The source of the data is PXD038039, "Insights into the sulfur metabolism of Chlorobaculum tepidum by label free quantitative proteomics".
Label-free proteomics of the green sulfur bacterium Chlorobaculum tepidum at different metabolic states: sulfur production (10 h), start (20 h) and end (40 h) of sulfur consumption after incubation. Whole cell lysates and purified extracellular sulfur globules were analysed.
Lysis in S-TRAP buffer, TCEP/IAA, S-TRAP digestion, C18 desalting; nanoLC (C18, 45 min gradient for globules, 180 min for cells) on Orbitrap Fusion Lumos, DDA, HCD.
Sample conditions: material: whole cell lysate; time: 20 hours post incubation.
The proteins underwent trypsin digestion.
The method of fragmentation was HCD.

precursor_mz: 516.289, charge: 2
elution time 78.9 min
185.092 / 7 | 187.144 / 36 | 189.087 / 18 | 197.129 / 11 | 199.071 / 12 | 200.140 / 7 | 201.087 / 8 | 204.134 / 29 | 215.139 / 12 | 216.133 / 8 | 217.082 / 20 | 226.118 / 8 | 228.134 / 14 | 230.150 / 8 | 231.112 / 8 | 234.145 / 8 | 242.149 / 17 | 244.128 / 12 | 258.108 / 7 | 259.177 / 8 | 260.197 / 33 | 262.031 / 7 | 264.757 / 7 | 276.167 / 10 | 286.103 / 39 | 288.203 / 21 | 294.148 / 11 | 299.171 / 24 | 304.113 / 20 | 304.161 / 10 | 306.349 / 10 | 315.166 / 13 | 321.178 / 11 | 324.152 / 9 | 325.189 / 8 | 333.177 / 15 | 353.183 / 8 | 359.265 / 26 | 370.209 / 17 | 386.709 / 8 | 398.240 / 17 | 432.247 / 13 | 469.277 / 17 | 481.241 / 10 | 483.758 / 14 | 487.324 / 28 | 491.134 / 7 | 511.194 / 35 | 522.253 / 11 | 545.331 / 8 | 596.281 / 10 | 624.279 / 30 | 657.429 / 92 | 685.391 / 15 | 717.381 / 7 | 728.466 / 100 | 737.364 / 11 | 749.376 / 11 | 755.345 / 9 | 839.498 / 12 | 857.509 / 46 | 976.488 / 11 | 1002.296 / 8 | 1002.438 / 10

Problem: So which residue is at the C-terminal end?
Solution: K, that is, lysine.

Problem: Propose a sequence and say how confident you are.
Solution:
1) SSEAGLQVLK 0.99

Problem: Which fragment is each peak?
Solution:
242.15 int. AGL
258.11 int. EAG
260.20 y2
286.10 b3-H2O
299.17 int. GLQ
304.11 b3
359.27 y3
370.21 int. AGLQ
398.24 int. GLQV
487.32 y4
657.43 y6
728.47 y7
839.50 y8-H2O
857.51 y8
Likely also present: SKVEQLIVQSNSSK, charge 3, m/z 516.29; its peaks: b2 216.13, y2 234.15, y3 321.18, y5 522.25, b6 685.39, y7 749.38